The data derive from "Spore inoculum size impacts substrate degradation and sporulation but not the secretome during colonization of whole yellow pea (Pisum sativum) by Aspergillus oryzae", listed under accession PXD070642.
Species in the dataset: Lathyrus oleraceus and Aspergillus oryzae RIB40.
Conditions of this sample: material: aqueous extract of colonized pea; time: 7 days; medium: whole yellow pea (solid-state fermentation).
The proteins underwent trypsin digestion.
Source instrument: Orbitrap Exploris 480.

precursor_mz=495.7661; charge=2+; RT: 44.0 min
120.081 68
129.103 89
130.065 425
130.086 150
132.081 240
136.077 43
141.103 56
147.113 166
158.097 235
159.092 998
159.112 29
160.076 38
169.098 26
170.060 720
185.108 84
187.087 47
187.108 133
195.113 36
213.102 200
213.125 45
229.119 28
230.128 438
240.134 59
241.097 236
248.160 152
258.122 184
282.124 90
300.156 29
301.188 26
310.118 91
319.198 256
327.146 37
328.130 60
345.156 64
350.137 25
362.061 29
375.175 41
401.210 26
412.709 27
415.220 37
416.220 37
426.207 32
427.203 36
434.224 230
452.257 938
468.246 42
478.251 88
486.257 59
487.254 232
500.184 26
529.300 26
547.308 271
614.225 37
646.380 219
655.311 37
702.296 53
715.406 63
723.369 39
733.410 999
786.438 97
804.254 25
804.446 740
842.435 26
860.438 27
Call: WASVIDATK - 0.99
Mods: none | Monoisotopic mass: 989.5182 Da | Matched intensity: 56% | Protein's organism: Aspergillus oryzae | Order not fixed by the main ion series: none
Matched peaks:
- 147.113: y1 +K
- 248.160: y2 +T
- 319.198: y3 +A
- 434.224: y4 +D
- 547.308: y5 +I
- 646.380: y6 +V
- 733.410: y7 +S
- 804.446: y8 +A
- 258.122: b2 +WA
- 345.156: b3 +S
- 129.103: y1-H2O
- 130.086: y1-NH3
- 301.188: y3-H2O
- 529.300: y5-H2O
- 786.438: y8-H2O
- 327.146: b3-H2O
- 230.128: a2
- 487.254: prec-NH3++
- 159.112: internal SV-CO
- 169.098: internal SV-H2O
- 187.108: internal SV
- 229.119: internal ID
- 300.156: internal IDA
- 415.220: internal SVID
- 159.092: Imm-W